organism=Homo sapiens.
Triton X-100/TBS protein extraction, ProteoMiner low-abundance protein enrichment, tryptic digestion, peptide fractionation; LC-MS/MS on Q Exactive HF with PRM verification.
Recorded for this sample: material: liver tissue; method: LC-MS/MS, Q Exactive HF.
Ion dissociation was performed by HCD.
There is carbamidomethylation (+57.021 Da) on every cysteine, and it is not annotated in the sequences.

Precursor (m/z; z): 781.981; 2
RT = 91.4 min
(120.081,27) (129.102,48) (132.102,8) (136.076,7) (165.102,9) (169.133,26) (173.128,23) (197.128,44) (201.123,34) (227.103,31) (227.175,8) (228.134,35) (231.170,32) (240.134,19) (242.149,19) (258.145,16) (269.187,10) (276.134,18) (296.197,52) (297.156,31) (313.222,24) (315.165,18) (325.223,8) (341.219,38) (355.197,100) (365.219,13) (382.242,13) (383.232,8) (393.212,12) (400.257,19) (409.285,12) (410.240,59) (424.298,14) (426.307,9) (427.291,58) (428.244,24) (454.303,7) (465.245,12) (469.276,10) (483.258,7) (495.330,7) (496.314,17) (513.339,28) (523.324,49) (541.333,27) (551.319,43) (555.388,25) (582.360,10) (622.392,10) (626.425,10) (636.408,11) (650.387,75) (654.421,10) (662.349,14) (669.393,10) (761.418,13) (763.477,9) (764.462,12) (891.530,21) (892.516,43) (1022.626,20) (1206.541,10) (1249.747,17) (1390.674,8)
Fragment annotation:
132.102: y1 +L
231.170: y2 +V
427.291: y4 +PV
555.388: y5 +K
1022.626: y9
1249.747: y12 +GGL
201.123: b2 +LS
428.244: b5 +LGG
541.333: b6 +L
654.421: b7 +L
763.477: y7-18
382.242: y7-18^2
891.530: y8-18
892.516: y8-17
296.197: b3-18
410.240: b5-18
523.324: b6-18
636.408: b7-18
764.462: b8-18
173.128: a2
400.257: a5
513.339: a6
626.425: a7
228.134: internal-LGG
240.134: internal-SLG-18
258.145: internal-SLG
315.165: internal-SLGG
325.223: internal-KPV
341.219: internal-LGGL
355.197: internal-PEK
483.258: internal-QPEK
551.319: internal-PEKPV
650.387: internal-PEKPVV
Call: LSLGGLLQPEKPVVL
Posterior probability: 99%
Modified residues: none
Elemental formula: C73H127N17O20
Calculated monoisotopic mass: 1561.9443 Da
Explained intensity: 66%
Bonds covered: 9 of 14
Organism: Homo sapiens
Observed mass: 1561.947 Da
Order taken from the database: L1-S2, Q8-E10, P12-V13